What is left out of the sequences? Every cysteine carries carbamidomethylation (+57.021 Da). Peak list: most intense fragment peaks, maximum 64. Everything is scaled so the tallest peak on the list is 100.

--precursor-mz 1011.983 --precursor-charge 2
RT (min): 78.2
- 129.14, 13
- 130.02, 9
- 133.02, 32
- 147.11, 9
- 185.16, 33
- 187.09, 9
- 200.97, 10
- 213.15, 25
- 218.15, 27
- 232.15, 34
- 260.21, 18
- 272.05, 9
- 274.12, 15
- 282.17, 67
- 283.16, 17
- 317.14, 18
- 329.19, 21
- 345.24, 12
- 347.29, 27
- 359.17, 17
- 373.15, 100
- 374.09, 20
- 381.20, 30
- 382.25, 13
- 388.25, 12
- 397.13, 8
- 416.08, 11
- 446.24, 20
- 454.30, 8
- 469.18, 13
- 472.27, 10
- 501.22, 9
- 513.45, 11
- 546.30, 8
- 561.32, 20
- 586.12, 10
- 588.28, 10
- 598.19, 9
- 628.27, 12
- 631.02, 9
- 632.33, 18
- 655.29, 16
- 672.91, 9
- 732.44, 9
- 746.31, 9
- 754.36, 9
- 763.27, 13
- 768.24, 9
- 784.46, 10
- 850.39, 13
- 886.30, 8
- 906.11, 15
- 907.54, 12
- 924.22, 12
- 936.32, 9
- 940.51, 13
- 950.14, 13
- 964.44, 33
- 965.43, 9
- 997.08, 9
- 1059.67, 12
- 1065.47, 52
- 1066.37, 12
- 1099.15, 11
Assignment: VLCVGGSWVTGGSMADVEAK (prob. 99%)
PTMs: only the fixed ones
Chemical formula: C86H139N23O29S2
Calculated monoisotopic mass: 2021.9550 Da
Matched intensity: 53%
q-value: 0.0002
Measured neutral mass: 2021.951 Da
Order taken from the database: V1-L2, G5-V9
Fragment matches: 129.14 = y1-H2O, 147.11 = y1, 185.16 = a2, 213.15 = b2, 218.15 = y2, 329.19 = y3-H2O, 345.24 = a3, 347.29 = y3, 373.15 = b3, 374.09 = b3+i, 446.24 = y4, 454.30 = b4-H2O, 472.27 = b4, 501.22 = a5, 561.32 = y5, 632.33 = y6, 655.29 = b7-H2O, 746.31 = y7-NH3, 763.27 = y7, 850.39 = y8, 906.11 = y18^2, 907.54 = y9, 940.51 = b9-H2O, 964.44 = y10, 965.43 = y10+i, 1059.67 = b10, 1065.47 = y11, 1066.37 = y11+i

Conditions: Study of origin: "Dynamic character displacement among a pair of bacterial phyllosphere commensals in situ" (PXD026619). The study covers Rhizobium sp. Leaf68 and Sphingomonas sp. Leaf257. The peptides come from proteins digested with trypsin. Measured on Orbitrap Fusion (HCD). Fragment tolerance: 0.5 m/z.